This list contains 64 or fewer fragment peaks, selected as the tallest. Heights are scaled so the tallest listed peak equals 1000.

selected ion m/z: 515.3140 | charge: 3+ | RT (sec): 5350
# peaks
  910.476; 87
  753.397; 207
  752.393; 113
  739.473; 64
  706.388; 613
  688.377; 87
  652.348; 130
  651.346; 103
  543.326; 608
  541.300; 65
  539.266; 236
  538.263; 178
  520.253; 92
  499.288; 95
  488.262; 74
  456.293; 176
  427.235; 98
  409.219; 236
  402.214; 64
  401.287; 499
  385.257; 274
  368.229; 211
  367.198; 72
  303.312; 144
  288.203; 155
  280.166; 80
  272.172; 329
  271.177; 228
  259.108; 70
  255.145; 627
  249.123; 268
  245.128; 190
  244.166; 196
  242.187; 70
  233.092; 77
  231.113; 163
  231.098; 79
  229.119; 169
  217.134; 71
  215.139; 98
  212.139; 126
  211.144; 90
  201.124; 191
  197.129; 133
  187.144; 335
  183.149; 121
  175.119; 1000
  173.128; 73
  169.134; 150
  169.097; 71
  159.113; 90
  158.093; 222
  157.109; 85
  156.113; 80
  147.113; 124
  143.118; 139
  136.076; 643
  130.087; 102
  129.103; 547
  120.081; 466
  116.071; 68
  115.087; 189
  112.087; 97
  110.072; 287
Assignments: y1 = 175.119 | immonium Y = 136.076 | y6 = 706.388 | y5 = 543.326 | y3 = 385.257 | y2-17 = 271.177 | y1-17 = 158.093 | y3-17 = 368.229 | y4 = 456.293 | y2 = 288.203 | b3-18^2+ = 169.134 | immonium R-17 = 112.087 | y6-18 = 688.377 | y1-18 = 157.109 | y9-18^2+ = 488.262 | b2 = 242.187 | b7 = 739.473
Possible identities: {"IKIPVTSVYSAPLR": "98%"}
Molecular formula: C72H122N18O19
Explained intensity: 37%
Backbone bonds with an ion: 8 of 13
Precursor neutral mass: 1542.920 Da
Order not fixed by the main ion series: I1-K2, I3-S7
Further peaks fit a co-eluting peptide: EFTLEFSR/2 at m/z 514.76, with y3 = 409.219 | y4 = 538.263 | y5 = 651.346 | y6 = 752.393

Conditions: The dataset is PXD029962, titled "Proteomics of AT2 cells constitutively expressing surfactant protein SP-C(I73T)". The sample analysed here came from Mus musculus. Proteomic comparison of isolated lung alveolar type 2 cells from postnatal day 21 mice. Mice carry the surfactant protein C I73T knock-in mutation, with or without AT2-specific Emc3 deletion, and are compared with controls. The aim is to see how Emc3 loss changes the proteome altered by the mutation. The sample: strain: C57BL/6J; material: isolated lung alveolar type 2 cells; genotype: Sftpc I73T knock-in (I73T/CreERT). enzyme=trypsin. Acquisition: HCD on Q Exactive HF.